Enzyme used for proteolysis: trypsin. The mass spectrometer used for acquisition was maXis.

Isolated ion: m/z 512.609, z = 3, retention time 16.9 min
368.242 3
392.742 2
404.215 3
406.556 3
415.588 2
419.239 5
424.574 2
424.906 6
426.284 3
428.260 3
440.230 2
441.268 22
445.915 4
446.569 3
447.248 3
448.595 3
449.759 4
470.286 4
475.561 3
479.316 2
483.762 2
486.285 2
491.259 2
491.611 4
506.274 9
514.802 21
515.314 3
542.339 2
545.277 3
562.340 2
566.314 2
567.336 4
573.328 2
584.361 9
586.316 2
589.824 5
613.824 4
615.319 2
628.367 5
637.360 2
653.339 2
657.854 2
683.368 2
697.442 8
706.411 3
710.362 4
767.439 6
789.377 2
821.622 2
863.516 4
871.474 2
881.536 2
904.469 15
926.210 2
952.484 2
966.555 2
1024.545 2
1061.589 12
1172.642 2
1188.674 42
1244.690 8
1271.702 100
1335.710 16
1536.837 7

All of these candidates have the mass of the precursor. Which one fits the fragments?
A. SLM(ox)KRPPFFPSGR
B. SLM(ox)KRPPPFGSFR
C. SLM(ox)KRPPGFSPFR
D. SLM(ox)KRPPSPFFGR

Selected: C, SLM(ox)KRPPGFSPFR. A count of matched b and y ions gives 5 for A, 5 for B, 8 for C and 5 for D.

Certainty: 0.95
What each peak is:
- y3, 419.24
- y4, 506.27
- y5, 653.34
- y6, 710.36
- y7++, 404.22
- y8, 904.47
- y10, 1188.67
- y11, 1335.71
- y10-NH3++, 586.32
- y11-CH4SO, 1271.70
- b5-NH3, 615.32
- b9-CH4SO, 966.56